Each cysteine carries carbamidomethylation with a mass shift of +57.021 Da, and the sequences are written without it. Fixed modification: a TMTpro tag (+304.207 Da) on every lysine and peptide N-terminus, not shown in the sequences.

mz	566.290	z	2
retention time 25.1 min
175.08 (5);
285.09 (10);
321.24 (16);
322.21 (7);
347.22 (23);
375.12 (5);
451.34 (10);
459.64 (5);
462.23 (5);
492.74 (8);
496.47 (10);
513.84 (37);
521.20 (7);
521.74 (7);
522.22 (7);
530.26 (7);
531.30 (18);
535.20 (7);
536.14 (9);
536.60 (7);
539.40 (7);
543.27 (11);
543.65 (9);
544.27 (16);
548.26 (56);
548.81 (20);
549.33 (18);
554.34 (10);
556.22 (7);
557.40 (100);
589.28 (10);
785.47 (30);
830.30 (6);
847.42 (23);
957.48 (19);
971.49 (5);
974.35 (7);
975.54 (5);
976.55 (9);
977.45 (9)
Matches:
* HVEDGDR	85%
Mods: only the fixed ones
Molecular formula: C40[13C]7H75N13[15N]2O17
Intensity explained: 31%
Bonds covered: 3 of 6
Matched peaks:
- y1, 175.08
- y3, 347.22
- y4, 462.23
- precursor-H2O++, 557.40
- b4, 785.47
- b6, 957.48

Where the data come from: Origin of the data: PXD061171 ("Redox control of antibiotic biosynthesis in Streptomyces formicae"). Organism of origin: Streptomyces formicae. Protease: trypsin. Acquisition: CID on Orbitrap Eclipse. MS2 resolution: low (0.5 m/z tolerance).